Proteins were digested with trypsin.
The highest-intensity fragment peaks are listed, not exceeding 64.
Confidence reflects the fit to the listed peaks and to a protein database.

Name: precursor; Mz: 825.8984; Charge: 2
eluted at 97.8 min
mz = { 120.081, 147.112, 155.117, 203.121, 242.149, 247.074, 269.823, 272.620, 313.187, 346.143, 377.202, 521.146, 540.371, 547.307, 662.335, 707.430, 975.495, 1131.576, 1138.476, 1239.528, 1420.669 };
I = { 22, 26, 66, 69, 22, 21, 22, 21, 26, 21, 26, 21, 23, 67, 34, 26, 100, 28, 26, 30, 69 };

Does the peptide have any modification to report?
None to report.

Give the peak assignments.
147.112 y1+, 203.121 a2+, 247.074 int. MD, 346.143 b3+, 377.202 y3+, 547.307 y5+, 662.335 y6+, 975.495 y9+, 1131.576 y11+, 1420.669 y14+

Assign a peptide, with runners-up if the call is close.
VMDSSGVEAIDGITEK, probability 0.99

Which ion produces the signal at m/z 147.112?
The peak at m/z 147.112 comes from y1+, that is, the last residue (K), charge 1+.